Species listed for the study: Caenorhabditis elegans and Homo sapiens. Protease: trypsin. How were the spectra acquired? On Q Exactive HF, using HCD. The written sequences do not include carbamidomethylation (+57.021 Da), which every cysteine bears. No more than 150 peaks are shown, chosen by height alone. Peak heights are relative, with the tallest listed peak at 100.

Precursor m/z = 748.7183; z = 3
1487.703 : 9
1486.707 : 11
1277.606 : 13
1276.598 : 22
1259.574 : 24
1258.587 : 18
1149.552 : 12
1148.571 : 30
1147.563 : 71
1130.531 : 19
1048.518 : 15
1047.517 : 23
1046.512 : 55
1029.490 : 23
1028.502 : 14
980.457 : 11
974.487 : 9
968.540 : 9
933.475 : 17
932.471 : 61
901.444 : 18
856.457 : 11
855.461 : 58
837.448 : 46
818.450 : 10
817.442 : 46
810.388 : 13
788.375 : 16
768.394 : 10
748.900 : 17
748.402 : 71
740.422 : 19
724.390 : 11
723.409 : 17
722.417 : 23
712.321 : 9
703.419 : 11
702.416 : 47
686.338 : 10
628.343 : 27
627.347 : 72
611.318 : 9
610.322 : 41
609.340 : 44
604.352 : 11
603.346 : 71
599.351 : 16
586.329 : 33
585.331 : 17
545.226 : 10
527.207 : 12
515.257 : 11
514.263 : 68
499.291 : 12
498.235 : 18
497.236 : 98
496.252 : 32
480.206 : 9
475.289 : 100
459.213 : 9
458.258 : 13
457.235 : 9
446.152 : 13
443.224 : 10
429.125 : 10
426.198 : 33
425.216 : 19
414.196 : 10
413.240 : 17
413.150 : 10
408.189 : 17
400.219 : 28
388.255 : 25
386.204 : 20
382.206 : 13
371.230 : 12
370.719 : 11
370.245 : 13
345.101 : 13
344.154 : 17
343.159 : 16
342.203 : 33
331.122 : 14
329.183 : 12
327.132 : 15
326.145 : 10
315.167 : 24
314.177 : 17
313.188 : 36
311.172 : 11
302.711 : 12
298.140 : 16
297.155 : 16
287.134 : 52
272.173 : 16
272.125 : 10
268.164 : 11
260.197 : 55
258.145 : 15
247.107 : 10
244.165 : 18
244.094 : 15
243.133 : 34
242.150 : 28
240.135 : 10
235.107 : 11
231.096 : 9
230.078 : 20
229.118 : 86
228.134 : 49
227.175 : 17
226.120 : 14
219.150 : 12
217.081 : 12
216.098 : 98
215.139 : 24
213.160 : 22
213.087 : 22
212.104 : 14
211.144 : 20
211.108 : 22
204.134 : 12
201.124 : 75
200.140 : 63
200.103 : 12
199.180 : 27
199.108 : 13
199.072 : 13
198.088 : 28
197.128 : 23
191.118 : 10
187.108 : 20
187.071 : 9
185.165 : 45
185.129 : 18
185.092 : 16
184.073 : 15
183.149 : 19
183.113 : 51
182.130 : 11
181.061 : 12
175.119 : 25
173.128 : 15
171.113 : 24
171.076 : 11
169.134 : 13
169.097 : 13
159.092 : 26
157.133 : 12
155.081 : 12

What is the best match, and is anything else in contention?
QVSQALIDLETNDDVQSQLK, 0.99

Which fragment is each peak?
157.133 is internal AL-CO; 169.097 is internal VS-H2O; 185.129 is internal AL; 187.108 is internal VS; 198.088 is internal SQ-H2O; 199.180 is internal LI-CO; 200.103 is internal QA; 200.140 is a2; 201.124 is internal ID-CO; 211.108 is b2-NH3; 213.087 is internal ET-H2O; 215.139 is internal LE-CO; 216.098 is internal SQ; 227.175 is internal LI; 228.134 is b2; 229.118 is internal ID; 230.078 is internal ND; 231.096 is internal ET; 242.150 is internal QL; 243.133 is internal LE; 260.197 is y2; 287.134 is internal SQA; 297.155 is b3-H2O; 298.140 is b3-NH3; 311.172 is internal SQL-H2O; 313.188 is internal QAL; 315.167 is b3; 326.145 is internal QSQ-H2O; 329.183 is internal SQL; 331.122 is internal TND; 342.203 is internal LID; 343.159 is internal DVQ; 344.154 is internal QSQ; 345.101 is internal NDD; 370.245 is y3-H2O; 371.230 is y3-NH3; 386.204 is internal VSQA; 388.255 is y3; 400.219 is y7-H2O++; 413.240 is internal ALID; 425.216 is b4-H2O; 426.198 is b4-NH3; 443.224 is b4; 446.152 is internal TNDD; 458.258 is y4-NH3; 475.289 is y4; 496.252 is b5-H2O; 497.236 is b5-NH3; 498.235 is b5-NH3 iso1; 514.263 is b5; 585.331 is y5-H2O; 599.351 is a6; 603.346 is y5; 604.352 is y5 iso1; 609.340 is b6-H2O; 610.322 is b6-NH3; 627.347 is b6; 686.338 is y12-H2O++; 702.416 is y6; 703.419 is y6 iso1; 722.417 is b7-H2O; 723.409 is b7-NH3; 817.442 is y7; 818.450 is y7 iso1; 837.448 is b8-H2O; 855.461 is b8; 856.457 is b8 iso1; 932.471 is y8; 933.475 is y8 iso1; 968.540 is b9; 1028.502 is y9-H2O; 1029.490 is y9-NH3; 1046.512 is y9; 1047.517 is y9 iso1; 1048.518 is y9 iso2; 1130.531 is y10-NH3; 1147.563 is y10; 1148.571 is y10 iso1; 1258.587 is y11-H2O; 1259.574 is y11-NH3; 1276.598 is y11; 1277.606 is y11 iso1; 1486.707 is y13-H2O; 1487.703 is y13-H2O iso1

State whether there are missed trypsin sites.
It has none.

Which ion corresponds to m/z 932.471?
Ion: y8. m/z: 932.471. Corresponds to the last 8 residues (DDVQSQLK), charge 1+.

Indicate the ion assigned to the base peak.
Ion: y4. m/z: 475.289. Corresponds to the last 4 residues (SQLK), charge 1+.